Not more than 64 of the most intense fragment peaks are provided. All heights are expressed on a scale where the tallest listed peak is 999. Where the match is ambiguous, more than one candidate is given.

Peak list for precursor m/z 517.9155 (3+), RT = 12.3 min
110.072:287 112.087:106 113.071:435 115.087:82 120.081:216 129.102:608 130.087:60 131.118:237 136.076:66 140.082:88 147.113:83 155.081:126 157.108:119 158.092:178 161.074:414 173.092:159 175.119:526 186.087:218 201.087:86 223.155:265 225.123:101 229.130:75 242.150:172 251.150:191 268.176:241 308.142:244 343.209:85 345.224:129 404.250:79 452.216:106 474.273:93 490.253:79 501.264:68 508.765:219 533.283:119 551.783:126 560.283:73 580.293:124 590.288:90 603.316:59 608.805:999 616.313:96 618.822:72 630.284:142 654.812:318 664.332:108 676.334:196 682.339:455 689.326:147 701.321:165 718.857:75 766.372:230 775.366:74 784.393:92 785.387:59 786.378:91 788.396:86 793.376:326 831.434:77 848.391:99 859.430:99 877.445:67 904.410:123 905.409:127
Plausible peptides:
* [+57.0215]-MFGGPGTASRPSSSR, 25%
* M[+57.0215]FGGPGTASRPSSSR, 15%
Annotation, taking the likeliest candidate: 175.119 (y1) | 551.783 (y11^2+) | 580.293 (y12^2+) | 608.805 (y13^2+) | 682.339 (y14^2+) | 157.108 (y1-H2O) | 158.092 (y1-NH3) | 161.074 (a1) | 308.142 (a2) | 112.087 (immonium R-NH3) | 120.081 (immonium F)

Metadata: organism=Homo sapiens. Proteins were cut into peptides with trypsin. Fragmentation was carried out by HCD, with Q Exactive HF as the instrument.